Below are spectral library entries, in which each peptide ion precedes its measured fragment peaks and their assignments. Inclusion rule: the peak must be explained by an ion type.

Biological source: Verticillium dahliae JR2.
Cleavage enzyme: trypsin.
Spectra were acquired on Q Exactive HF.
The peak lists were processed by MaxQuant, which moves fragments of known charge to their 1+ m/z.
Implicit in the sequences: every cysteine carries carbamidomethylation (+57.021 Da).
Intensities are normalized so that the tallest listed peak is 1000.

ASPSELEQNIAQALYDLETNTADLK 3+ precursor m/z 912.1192
<peaks>
200.103 [209] (internal AQ)
260.198 [215] (y2)
271.139 [110] (internal AQA)
279.098 [129] (internal YD)
313.185 [123] (internal IAQ)
314.136 [96] (internal PSE)
375.223 [349] (y3)
427.228 [123] (internal QNIA)
472.201 [103] (b5)
547.310 [162] (y5)
585.287 [207] (b6)
661.354 [158] (y6)
684.324 [165] (internal PSELEQ)
714.323 [136] (b7)
762.398 [805] (y7)
891.442 [673] (y8)
956.440 [370] (b9)
1004.516 [186] (y9)
1069.510 [394] (b10)
1119.544 [772] (y10)
1140.547 [185] (b11)
1282.627 [1000] (y11)
1339.647 [167] (b13)
</peaks>
P(correct): 0.99

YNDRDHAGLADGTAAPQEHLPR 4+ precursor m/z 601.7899
<peaks>
175.119 [46] (y1)
198.124 [12] (internal PQ-CO)
212.104 [43] (internal GTA-H2O)
226.120 [47] (internal PQ)
230.113 [12] (internal GTA)
242.151 [25] (internal AGL)
255.147 [12] (y2-NH3)
261.662 [29] (y4(2+))
272.172 [140] (y2)
355.159 [34] (internal PQE)
385.256 [86] (y3)
456.686 [12] (b8-NH3(2+))
492.221 [16] (internal PQEH)
522.316 [141] (y4)
597.535 [12] (parent-NH3(4+))
605.304 [38] (internal PQEHL)
651.358 [145] (y5)
664.266 [39] (b5)
693.803 [62] (b13(2+))
762.392 [31] (y6-NH3)
773.332 [241] (a6)
779.418 [99] (y6)
801.325 [260] (b6)
844.371 [124] (a7)
859.446 [42] (y7-NH3)
872.365 [105] (b7)
876.469 [1000] (y7)
901.388 [39] (a8)
929.386 [417] (b8)
947.506 [58] (y8)
1014.477 [152] (a9)
1018.543 [59] (y9)
1042.471 [122] (b9)
1176.611 [51] (y11)
1228.533 [117] (b11)
1285.554 [71] (b12)
1362.666 [26] (y13)
1368.592 [210] (b13-H2O)
1439.631 [64] (b14-H2O)
1457.639 [74] (b14)
1528.678 [71] (b15)
</peaks>
P(correct): 0.99